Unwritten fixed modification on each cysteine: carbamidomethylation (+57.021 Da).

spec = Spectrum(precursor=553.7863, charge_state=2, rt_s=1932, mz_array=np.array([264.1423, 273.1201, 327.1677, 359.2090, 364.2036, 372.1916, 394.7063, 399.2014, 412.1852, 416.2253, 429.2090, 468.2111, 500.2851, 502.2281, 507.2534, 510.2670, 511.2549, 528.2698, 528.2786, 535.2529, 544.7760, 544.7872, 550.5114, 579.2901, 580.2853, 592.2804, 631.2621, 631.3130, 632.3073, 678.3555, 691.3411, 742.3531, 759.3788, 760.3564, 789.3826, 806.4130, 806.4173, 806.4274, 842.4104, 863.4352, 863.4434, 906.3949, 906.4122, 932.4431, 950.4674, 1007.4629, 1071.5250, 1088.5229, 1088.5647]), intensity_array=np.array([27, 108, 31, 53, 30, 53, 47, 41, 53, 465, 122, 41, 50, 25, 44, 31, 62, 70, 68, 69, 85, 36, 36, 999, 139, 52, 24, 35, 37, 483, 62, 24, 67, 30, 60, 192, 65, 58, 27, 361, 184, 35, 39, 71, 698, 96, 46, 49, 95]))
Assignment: GVSGQVYGPSR
Estimated confidence: very high
Formula: C47H75N15O16 | Theoretical neutral mass: 1105.5516 Da | Intensity explained: 70% | Bond coverage: 8 of 10 | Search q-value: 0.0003 | Order not fixed by the main ion series: G1-V2, P9-S10
Assignments:
- y3 +PSR, 359.2090
- y4 +G, 416.2253
- y5 +Y, 579.2901
- y6 +V, 678.3555
- y7 +Q, 806.4173
- y8 +G, 863.4352
- y9 +S, 950.4674
- b5, 429.2090
- b6 +V, 528.2786
- b7 +Y, 691.3411
- b10 +GPS, 932.4431
- y4-NH3, 399.2014
- y7-NH3, 789.3826
- y7-H2O 2+, 394.7063
- b5-NH3, 412.1852
- b6-H2O, 510.2670
- b6-NH3, 511.2549
- a6, 500.2851
- precursor-H2O 2+, 544.7760
- SGQ internal, 273.1201

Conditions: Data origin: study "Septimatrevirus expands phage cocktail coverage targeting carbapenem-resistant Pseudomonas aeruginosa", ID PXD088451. The proteins were cleaved with trypsin. Data were collected on timsTOF HT.